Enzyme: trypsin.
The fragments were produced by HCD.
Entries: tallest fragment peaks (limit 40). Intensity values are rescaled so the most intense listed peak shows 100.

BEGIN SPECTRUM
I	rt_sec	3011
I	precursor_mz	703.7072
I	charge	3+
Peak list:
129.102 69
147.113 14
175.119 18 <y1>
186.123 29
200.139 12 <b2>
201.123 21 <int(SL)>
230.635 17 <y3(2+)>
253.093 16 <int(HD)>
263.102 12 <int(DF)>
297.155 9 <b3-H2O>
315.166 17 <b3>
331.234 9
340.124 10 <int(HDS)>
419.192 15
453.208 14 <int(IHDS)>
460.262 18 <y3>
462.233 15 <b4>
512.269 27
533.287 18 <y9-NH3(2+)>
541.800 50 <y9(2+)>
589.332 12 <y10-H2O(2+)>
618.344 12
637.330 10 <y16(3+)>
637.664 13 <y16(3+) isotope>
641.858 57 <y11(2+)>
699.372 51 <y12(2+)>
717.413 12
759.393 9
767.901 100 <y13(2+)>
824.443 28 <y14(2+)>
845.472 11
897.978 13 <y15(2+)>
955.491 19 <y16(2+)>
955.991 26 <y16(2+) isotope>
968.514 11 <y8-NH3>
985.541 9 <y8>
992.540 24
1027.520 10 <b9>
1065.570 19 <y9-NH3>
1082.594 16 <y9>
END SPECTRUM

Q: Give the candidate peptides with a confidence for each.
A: AKDFIHDSLPPVLTDRER
Est. probability: 99%